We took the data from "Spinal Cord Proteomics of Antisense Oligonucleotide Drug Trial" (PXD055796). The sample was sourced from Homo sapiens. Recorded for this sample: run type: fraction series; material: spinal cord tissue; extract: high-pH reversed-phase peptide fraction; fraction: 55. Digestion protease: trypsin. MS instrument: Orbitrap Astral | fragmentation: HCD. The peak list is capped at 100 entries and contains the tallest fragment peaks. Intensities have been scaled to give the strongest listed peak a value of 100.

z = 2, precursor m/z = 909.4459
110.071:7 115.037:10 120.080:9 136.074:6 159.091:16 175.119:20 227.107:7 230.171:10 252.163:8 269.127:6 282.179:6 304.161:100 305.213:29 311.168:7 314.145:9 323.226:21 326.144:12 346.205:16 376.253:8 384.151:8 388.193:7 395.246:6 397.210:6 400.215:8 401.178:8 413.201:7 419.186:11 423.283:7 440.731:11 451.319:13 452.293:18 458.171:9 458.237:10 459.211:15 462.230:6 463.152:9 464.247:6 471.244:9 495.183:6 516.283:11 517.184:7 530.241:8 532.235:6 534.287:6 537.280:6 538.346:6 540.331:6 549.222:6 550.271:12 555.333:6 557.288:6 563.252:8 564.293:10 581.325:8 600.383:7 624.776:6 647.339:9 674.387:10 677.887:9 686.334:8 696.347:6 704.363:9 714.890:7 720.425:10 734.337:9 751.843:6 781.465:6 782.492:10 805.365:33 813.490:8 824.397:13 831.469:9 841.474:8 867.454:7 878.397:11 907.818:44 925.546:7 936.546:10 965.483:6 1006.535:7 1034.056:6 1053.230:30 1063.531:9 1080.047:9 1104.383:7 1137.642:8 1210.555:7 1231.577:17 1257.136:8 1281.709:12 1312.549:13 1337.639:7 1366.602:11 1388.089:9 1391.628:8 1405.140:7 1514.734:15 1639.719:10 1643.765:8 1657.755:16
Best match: [TMTpro]-FEFIGDAVTDDER, almost certain
Modifications: a TMTpro tag on the N-terminus
Chemical formula: C74[13C]7H121N17[15N]2O28
Precursor mass error: -1.7 ppm
Explained intensity: 25%
Bond coverage: 8 of 12
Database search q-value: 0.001
Protein's organism: Homo sapiens
Measured neutral mass: 1816.877 Da
Order not shown by the fragments: F3-I4, G5-D6, V8-D10
What each peak is: {"304.161": "y2", "805.365": "y7", "305.213": "cleaved tag", "175.119": "y1", "1514.734": "b11", "1366.602": "y12", "419.186": "y3", "120.080": "imm(F)", "734.337": "y6", "1643.765": "b12", "401.178": "y3-H2O", "581.325": "b2", "841.474": "b4", "517.184": "y4-NH3"}